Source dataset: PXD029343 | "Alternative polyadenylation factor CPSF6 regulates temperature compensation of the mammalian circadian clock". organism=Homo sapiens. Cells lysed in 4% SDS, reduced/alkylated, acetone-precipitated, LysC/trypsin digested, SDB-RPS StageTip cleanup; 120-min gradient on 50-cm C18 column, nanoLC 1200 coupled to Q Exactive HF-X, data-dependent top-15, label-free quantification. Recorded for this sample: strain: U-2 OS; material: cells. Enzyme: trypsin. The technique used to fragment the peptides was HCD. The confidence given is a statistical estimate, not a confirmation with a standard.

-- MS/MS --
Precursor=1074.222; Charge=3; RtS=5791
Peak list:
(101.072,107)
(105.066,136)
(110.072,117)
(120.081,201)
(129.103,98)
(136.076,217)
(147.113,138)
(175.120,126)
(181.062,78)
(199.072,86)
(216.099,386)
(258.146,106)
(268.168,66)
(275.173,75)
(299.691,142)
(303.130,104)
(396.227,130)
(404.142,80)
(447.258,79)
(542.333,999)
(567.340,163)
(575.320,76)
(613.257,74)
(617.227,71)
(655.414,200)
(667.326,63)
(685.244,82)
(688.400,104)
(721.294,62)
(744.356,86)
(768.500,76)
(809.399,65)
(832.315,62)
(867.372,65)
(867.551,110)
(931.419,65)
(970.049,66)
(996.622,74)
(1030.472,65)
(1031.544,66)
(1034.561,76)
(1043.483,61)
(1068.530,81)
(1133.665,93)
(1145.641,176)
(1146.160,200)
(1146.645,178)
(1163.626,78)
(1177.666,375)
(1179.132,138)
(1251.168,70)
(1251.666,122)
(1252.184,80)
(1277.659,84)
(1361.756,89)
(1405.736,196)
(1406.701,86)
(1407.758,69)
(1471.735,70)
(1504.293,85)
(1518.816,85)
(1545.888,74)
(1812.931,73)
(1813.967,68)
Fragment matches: 147.113 [y1 +K], 275.173 [y2 +Q], 542.333 [y5 +PGL], 655.414 [y6 +L], 768.500 [y7 +L], 867.551 [y8 +V], 996.622 [y9 +E], 1133.665 [y10 +H], 567.340 [y10(2+)], 1361.756 [y12 +EV], 1545.888 [y14 +AI], 1177.666 [y22(2+)], 1251.168 [y23(2+) +F], 216.099 [b2 +SQ], 303.130 [b3 +S], 129.103 [y1-H2O], 258.146 [y2-NH3], 1034.561 [y19-NH3(2+)], 199.072 [b2-NH3], 1068.530 [p-NH3(3+)], 268.168 [int LPG], 396.227 [int PGLQ], 404.142 [int SSND], 667.326 [int PTAM[+15.9949]HI], 101.072 [imm. Q], 110.072 [imm. H], 120.081 [imm. F], 1251.666 [y23(2+) isotope]
Sequences that fit:
- SQSSNDTFPTAM[+15.9949]HIAAAIEVHEVLLPGLQK (good)
Modifications: oxidation on M12
Elemental formula: C141H226N38O46S
Backbone bonds with an ion: 14 of 29
Taxon: Homo sapiens
Observed mass: 3219.644 Da
Stretches of unproven order: S1-Q2, S4-T7, P9-A16, A17-I18, E19-V20, P26-L28